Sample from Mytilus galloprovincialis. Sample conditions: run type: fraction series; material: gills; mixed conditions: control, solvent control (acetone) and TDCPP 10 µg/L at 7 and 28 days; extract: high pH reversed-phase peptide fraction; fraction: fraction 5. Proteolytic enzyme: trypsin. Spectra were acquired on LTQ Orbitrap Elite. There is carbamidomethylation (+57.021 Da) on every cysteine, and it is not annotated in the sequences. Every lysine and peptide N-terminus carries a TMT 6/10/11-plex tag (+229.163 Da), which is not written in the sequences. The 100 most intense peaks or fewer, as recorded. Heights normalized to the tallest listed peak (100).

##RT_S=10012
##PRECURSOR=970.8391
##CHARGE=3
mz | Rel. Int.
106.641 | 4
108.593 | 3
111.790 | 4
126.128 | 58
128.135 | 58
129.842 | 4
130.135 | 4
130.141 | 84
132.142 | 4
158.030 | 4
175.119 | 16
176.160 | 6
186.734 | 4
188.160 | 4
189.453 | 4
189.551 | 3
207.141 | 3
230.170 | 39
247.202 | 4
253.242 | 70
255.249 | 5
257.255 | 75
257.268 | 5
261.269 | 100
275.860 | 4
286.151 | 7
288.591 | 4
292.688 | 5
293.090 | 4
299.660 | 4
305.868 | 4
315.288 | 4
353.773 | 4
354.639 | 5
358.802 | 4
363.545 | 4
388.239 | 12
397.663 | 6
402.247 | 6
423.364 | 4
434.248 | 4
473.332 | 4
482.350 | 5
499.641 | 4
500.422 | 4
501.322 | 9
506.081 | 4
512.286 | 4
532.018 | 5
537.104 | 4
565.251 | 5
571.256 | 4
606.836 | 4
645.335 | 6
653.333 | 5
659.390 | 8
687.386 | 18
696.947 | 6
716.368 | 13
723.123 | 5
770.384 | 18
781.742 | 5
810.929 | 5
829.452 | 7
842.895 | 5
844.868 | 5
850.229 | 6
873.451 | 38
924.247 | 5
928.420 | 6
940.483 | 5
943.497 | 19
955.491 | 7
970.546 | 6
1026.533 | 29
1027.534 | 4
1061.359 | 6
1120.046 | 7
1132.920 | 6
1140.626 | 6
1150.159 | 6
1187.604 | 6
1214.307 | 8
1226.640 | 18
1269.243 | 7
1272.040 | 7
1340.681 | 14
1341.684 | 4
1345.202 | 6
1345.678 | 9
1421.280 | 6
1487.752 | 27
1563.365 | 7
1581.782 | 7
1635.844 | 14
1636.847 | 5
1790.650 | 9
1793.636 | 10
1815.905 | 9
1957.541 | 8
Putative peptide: GTLGEADKEFNSIM[+15.9949]NLANEVQR
P(correct): 99%
Not ruled out: none in contention
PTMs: oxidation on M14 | Elemental formula: C118[13C]8H206N32[15N]2O42S | Error: -0.1 ppm | Matched intensity: 43% | Bonds covered: 11 of 21 | Observed mass: 2909.495 Da
Ions assigned:
  175.119 y1
  402.247 y3
  645.335 y5
  716.368 y6
  829.452 y7
  943.497 y8
  388.239 b2
  501.322 b3
  687.386 b5
  873.451 b7
  810.929 b11++
  286.151 y2-NH3
  1026.533 y9-CH4SO
  1226.640 y11-CH4SO
  1487.752 y13-CH4SO
  473.332 a3
  659.390 a5
  230.170 tag ion
  126.128 tag reporter
  128.135 tag reporter
  130.135 tag reporter
  130.141 tag reporter
  1027.534 y9-CH4SO M+1